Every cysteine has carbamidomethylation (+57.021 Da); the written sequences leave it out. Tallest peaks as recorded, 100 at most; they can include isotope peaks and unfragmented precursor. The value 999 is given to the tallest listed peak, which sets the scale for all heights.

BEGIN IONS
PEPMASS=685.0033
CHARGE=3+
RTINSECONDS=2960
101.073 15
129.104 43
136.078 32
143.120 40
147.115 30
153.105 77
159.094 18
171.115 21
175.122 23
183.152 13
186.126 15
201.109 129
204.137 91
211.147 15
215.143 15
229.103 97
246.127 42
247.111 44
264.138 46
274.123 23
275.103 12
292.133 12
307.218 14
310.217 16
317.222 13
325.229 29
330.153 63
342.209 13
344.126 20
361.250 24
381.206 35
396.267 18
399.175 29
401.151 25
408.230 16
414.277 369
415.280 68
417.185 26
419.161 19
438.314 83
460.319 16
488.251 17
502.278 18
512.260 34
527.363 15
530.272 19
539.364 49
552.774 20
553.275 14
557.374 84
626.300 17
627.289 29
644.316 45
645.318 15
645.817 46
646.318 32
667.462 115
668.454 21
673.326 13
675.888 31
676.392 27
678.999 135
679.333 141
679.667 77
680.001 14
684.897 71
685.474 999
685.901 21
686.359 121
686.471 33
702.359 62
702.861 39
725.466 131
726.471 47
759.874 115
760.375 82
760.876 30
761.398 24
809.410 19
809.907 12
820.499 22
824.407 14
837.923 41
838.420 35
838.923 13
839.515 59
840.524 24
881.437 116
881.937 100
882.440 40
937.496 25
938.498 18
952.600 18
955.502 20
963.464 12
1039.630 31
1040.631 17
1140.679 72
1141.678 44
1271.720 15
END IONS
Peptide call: QYSGVDLWEVDTEEARR
Certainty: 99%
Modified residues: none
Formula: C88H133N25O32
Intensity explained: 27%
From protein: Lysine--tRNA ligase (lysS, A0A291BXU3)
Location: 337-353
Order not shown by the fragments: Q1-Y2, V10-D11, T12-R16
Annotated peaks:
| m/z | ion |
|---|---|
| 101.073 | a1 |
| 136.078 | imm Y |
| 159.094 | imm W |
| 175.122 | y1 |
| 264.138 | a2 |
| 274.123 | b2-H2O |
| 275.103 | b2-NH3 |
| 292.133 | b2 |
| 381.206 | y6++ |
| 419.161 | b4-NH3 |
| 488.251 | y8++ |
| 552.774 | y9++ |
| 553.275 | y9++ 13C |
| 645.817 | y10++ |
| 646.318 | y10++ 13C |
| 678.999 | p-H2O+++ |
| 679.333 | p-H2O+++ 13C |
| 679.667 | p-H2O+++ 13C2 |
| 680.001 | p-H2O+++ 13C3 |
| 702.359 | y11++ |
| 702.861 | y11++ 13C |
| 759.874 | y12++ |
| 760.375 | y12++ 13C |
| 760.876 | y12++ 13C2 |
| 761.398 | y6 |
| 809.410 | y13++ |
| 809.907 | y13++ 13C |
| 837.923 | y14++ |
| 838.420 | y14++ 13C |
| 838.923 | y14++ 13C2 |
| 881.437 | y15++ |
| 881.937 | y15++ 13C |
| 882.440 | y15++ 13C2 |

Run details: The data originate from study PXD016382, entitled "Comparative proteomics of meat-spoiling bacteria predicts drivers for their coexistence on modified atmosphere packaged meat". Enzymatic digestion was performed using trypsin. Measured on Q Exactive HF-X (HCD).